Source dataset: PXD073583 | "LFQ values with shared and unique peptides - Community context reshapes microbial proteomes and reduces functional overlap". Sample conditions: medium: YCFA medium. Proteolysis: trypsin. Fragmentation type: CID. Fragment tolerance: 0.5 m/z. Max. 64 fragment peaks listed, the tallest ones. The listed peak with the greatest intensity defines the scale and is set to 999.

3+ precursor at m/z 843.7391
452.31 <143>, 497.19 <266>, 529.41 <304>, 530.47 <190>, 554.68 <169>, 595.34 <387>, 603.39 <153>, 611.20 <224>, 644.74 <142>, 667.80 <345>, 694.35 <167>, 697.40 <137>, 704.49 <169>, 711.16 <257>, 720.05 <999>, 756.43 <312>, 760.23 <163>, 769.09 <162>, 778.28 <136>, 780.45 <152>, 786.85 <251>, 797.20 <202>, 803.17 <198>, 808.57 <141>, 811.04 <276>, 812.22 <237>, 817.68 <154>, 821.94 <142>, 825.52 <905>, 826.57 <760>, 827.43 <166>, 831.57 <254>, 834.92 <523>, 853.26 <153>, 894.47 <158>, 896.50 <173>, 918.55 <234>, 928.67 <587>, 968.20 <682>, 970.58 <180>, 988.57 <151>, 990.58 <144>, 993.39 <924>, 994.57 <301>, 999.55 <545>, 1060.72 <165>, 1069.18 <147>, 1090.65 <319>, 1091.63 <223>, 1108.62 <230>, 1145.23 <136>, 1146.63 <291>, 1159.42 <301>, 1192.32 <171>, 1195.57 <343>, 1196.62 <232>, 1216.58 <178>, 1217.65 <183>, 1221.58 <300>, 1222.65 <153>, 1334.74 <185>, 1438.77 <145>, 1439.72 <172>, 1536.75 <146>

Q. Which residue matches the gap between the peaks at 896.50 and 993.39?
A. Delta = 96.89; match: proline (P) (residue mass 97.05).

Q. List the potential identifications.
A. EAQILEGHLVMISDPAMVGEM(ox)DK, 99%

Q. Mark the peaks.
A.
595.34 → y5
667.80 → b12^2+
694.35 → y6
769.09 → b14^2+
808.57 → b15-H2O^2+ or y7-NH3
817.68 → b15^2+ or y15-H2O^2+
825.52 → y7
853.26 → b16^2+
896.50 → y8
918.55 → b17^2+
968.20 → b18^2+
993.39 → y9
994.57 → y9 isotope
1090.65 → b10
1091.63 → b10 isotope
1108.62 → y10
1195.57 → y11
1196.62 → y11 isotope
1221.58 → b11
1222.65 → b11 isotope
1334.74 → b12
1439.72 → y13
1536.75 → b14

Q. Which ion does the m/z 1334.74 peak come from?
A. Peak m/z 1334.74 -> b12: the first 12 residues (EAQILEGHLVMI), charge 1+.

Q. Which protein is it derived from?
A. Phosphoenolpyruvate-protein phosphotransferase (SAMN02745229_00590, A0A1M5TQV7, Butyrivibrio fibrisolvens), residues 67 to 89.